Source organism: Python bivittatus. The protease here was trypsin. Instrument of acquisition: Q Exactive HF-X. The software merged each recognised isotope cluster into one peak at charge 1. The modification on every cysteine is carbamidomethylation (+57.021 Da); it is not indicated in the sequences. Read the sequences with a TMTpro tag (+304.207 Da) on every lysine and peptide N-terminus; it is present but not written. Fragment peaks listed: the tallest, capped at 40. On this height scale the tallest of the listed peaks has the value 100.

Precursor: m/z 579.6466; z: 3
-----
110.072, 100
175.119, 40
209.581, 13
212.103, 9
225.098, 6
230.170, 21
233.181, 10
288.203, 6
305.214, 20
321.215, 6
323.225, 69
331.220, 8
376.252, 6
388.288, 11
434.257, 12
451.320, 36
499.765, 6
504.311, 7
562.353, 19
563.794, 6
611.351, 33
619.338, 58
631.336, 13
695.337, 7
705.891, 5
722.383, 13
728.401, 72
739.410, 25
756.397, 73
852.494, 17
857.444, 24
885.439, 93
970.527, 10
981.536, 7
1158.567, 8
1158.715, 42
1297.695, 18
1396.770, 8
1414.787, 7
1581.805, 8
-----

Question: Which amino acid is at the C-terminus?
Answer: Lysine [K].

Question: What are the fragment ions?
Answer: 451.320 = y1+ +K | 611.351 = y2+ +C | 739.410 = y3+ +Q | 852.494 = y4+ +I | 981.536 = y5+ +E | 376.252 = b1+ +A | 504.311 = b2+ +Q | 619.338 = b3+ +D | 756.397 = b4+ +H | 885.439 = b5+ +E | 499.765 = b6++ +I | 563.794 = b7++ +Q | 722.383 = y3-NH3+ | 728.401 = a4+ | 857.444 = a5+ | 110.072 = H immonium | 305.214 = whole tag

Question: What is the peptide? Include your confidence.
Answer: AQDHEIQCK
Confidence in the match: very strong